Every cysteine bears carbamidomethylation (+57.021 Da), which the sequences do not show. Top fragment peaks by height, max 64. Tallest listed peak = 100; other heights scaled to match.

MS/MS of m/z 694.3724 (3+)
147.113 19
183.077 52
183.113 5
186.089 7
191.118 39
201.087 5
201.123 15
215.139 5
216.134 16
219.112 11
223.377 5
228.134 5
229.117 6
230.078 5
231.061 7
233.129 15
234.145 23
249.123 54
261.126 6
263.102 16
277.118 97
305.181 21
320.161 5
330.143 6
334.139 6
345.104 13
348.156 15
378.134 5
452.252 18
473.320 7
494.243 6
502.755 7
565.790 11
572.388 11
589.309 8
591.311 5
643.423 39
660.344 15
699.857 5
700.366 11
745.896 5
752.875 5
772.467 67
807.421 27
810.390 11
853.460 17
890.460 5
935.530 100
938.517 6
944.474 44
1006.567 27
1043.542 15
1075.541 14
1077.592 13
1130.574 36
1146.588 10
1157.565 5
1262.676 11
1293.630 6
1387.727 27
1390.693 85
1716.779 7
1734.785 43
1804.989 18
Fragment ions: y1 +K 147.113, y4 +RVA 473.320, y5 +V 572.388, y6 +A 643.423, y7 +E 772.467, y8 +Y 935.530, y9 +A 1006.567, y10 +A 1077.592, y12 +AN 1262.676, y14 2+ +DL 745.896, y16 2+ +SK 853.460, y17 +V 1804.989, b2 +FE 277.118, b5 +VSK 591.311, b8 +DLA 890.460, b9 2+ +N 502.755, b10 +A 1075.541, b11 +A 1146.588, y2-NH3 201.123, b9-NH3 2+ 494.243, a2 249.123, int. EA-H2O 183.077, int. AN 186.089, int. EA 201.087, int. SK 216.134, int. EV 229.117
Candidates:
1) FEVSKDLANAAYEAVRVAK 99%
Mods: none
Monoisotopic mass: 2080.0953 Da
Error: +0.0 ppm
Intensity explained: 52%
Bonds covered: 13 of 18
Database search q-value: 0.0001
Species: Nitrososphaera viennensis
Neutral mass: 2080.095 Da

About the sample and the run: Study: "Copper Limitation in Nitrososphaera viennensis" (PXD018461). The sample comes from Nitrososphaera viennensis EN76. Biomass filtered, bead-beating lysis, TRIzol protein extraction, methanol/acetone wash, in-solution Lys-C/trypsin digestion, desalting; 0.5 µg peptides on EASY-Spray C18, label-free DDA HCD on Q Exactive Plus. The sample: strain: EN76; material: cells; treatment: copper limitation (TETA chelator); time: 13 days; extract: TRIzol protein extract. The enzyme used for digestion was trypsin. The experiment used Q Exactive Plus as its mass spectrometer. Fragments with a clear isotope pattern were recalculated as singly charged ions.